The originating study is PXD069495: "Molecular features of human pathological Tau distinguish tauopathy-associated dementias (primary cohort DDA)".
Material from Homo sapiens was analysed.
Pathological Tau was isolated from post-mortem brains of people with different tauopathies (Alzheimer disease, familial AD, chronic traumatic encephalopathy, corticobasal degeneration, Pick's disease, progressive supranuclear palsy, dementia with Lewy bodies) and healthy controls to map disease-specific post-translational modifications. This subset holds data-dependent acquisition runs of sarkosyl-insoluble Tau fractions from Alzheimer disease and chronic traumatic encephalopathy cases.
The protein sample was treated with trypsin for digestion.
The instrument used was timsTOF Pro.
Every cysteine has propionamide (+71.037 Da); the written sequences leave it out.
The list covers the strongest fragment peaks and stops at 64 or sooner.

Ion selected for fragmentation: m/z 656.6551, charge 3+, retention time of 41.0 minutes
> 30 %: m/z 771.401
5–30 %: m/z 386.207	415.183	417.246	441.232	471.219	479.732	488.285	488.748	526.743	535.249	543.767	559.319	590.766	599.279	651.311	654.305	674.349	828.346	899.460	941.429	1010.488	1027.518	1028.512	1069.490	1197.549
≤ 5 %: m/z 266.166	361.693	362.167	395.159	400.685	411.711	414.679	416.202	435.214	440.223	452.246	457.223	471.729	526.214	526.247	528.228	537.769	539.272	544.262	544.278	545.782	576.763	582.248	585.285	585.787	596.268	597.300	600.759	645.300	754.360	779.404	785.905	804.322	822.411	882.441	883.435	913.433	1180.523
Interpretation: KHWSDCLQQPDAALER, high, 99%
Modifications: only the fixed ones
Elemental formula: C84H130N26O27S
Calculated mass: 1966.9319 Da
Error: +5.9 ppm
Explained intensity: 75%
Cleavages seen: 12 of 15
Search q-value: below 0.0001
From protein: Double C2-like domain-containing protein alpha (DOC2A, Q14183)
Species: Homo sapiens
Measured neutral mass: 1966.943 Da
Residues whose order the peaks leave open: K1-H2, L14-R16
Peak identities: 266.17 = b(2); 386.21 = y(7)²⁺; 414.68 = b(6)²⁺; 415.18 = b(6)²⁺ iso1; 417.25 = y(3); 435.21 = b(3)-NH3; 441.23 = y(8)-H2O²⁺; 452.25 = b(3); 471.22 = b(7)²⁺; 488.29 = y(4); 526.25 = b(8)-H2O²⁺; 535.25 = b(8)²⁺; 539.27 = b(4); 559.32 = y(5); 590.77 = b(9)-NH3²⁺; 599.28 = b(9)²⁺; 654.31 = b(5); 674.35 = y(6); 771.40 = y(7); 828.35 = b(6); 882.44 = y(8)-NH3; 899.46 = y(8); 913.43 = a(7); 941.43 = b(7); 1010.49 = y(9)-NH3; 1027.52 = y(9); 1069.49 = b(8); 1180.52 = b(9)-NH3; 1197.55 = b(9)